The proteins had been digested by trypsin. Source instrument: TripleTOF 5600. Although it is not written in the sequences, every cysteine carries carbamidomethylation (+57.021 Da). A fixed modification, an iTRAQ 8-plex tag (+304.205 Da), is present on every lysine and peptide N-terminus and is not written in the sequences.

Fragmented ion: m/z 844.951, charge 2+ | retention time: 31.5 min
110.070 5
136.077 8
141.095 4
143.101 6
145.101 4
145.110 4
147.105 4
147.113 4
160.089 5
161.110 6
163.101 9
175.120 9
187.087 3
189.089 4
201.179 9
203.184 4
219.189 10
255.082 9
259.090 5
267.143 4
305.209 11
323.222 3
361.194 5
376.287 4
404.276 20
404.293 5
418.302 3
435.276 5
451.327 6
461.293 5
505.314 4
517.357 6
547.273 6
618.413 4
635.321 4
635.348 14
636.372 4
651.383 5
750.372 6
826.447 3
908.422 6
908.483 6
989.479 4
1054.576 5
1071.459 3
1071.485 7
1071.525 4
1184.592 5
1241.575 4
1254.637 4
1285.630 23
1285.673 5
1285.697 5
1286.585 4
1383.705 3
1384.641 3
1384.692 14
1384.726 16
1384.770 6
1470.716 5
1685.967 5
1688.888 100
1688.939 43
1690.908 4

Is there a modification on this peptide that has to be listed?
No, nothing to report.

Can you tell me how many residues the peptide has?
The peptide has 12 residues.

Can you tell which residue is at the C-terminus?
R, arginine.

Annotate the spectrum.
{"y11": 1285.630, "b1": 404.276, "y5": 635.348, "intact tag": 305.209, "y1": 175.120, "Imm-Y": 136.077, "y6": 750.372, "y10": 1184.592, "b7": 1054.576, "y3": 435.276, "b9": 1254.637, "a1": 376.287, "y9": 1071.525, "b3": 618.413}

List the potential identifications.
VTLYGTDAEIFR
Conf.: very strong

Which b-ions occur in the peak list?
b1, b3, b7 and b9.

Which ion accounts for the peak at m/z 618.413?
The annotation at m/z 618.413 is b3, which stands for the first 3 residues (VTL), charge 1+.

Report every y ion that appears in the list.
y1, y3, y5, y6, y9, y10 and y11.

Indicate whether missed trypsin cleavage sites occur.
None were missed.